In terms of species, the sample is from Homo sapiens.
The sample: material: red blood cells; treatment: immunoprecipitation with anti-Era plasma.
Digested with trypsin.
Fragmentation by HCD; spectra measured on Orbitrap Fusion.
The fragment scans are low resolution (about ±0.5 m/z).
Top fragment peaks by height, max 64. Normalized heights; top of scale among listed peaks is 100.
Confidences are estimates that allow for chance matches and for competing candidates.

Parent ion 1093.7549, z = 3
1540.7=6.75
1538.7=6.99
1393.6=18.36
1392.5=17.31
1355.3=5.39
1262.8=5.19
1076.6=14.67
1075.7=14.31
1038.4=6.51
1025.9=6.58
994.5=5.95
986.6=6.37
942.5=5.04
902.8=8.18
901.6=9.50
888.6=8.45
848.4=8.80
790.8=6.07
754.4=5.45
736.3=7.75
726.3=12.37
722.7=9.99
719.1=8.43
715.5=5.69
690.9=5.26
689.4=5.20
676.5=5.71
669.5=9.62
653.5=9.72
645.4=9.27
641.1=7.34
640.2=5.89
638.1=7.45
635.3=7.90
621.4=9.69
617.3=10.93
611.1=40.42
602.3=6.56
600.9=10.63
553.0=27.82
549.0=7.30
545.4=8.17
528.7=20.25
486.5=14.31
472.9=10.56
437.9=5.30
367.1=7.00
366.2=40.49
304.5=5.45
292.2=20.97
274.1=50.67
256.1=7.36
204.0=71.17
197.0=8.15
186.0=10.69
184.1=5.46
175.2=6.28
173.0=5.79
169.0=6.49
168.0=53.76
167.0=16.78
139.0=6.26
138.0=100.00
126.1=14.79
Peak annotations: none made
Leading candidate: no reliable match
Neutral mass: 3278.243 Da